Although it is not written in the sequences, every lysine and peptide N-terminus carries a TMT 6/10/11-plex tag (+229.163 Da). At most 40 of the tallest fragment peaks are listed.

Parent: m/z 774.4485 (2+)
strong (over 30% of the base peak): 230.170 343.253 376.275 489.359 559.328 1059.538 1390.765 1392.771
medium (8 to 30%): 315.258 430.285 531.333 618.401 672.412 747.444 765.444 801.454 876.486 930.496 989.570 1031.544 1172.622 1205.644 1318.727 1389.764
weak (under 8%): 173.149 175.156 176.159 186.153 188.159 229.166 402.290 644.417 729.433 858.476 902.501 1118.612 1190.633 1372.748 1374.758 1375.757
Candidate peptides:
* LSELEEELK - almost certain, 99%
Modified residues: only the fixed ones; Elemental formula: C63[13C]8H120N12[15N]2O23; Precursor mass error: -2.3 ppm; Order taken from the database: none
Peak annotations:
376.275  y1
489.359  y2
618.401  y3
747.444  y4
876.486  y5
989.570  y6
1118.612  y7
1205.644  y8
343.253  b1
430.285  b2
559.328  b3
672.412  b4
801.454  b5
930.496  b6
1059.538  b7
1172.622  b8
729.433  y4-H2O
858.476  y5-H2O
315.258  a1
402.290  a2
531.333  a3
644.417  a4
902.501  a6
1031.544  a7
765.444  prec-H2O^2
230.170  cleaved tag

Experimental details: Derived from Drosophila melanogaster. Protein cleavage by trypsin. The instrument was Orbitrap Fusion, and the fragmentation method was HCD.